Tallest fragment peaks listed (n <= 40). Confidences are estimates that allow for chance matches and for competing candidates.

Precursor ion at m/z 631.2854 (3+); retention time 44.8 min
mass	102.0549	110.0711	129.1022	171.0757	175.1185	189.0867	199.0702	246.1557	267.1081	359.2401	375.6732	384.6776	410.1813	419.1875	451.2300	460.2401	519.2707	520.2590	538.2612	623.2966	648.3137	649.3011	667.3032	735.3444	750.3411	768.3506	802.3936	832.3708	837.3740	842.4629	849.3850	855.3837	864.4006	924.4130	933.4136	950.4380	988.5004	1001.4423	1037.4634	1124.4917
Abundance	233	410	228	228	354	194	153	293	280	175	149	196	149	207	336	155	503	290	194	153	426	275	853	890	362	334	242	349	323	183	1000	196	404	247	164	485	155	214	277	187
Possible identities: {"HEALSETSSTNSEC[Carbamidomethyl]LAR": "confident"}
Modified residues: carbamidomethylation on C14; Calculated monoisotopic mass: 1890.8378 Da; Precursor error: -1.8 ppm; Cleavages seen: 14 of 16; Precursor neutral mass: 1890.834 Da; Stretches of unproven order: H1-E2, A3-L4
What each peak is: y1 175.12, y2 246.16, y3 359.24, y4 519.27, y5 648.31, y6 735.34, y7 849.39, y8 950.44, y9 1037.46, y10 1124.49, b2 267.11, b4 451.23, b5 538.26, b6 667.30, b7 768.35, b7(2+) 384.68, b8 855.38, y8-NH3 933.41, b7-H2O 750.34, b7-H2O(2+) 375.67, b8-H2O 837.37, b8-H2O(2+) 419.19, b9-H2O 924.41, TS-H2O internal 171.08, TS internal 189.09, immonium E 102.05, immonium H 110.07

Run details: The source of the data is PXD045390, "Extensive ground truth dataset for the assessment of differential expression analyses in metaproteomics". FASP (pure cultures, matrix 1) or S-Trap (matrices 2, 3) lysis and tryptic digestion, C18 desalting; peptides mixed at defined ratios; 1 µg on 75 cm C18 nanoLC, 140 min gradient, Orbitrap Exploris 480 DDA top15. Cleavage enzyme: trypsin. Setup: Orbitrap Exploris 480, HCD.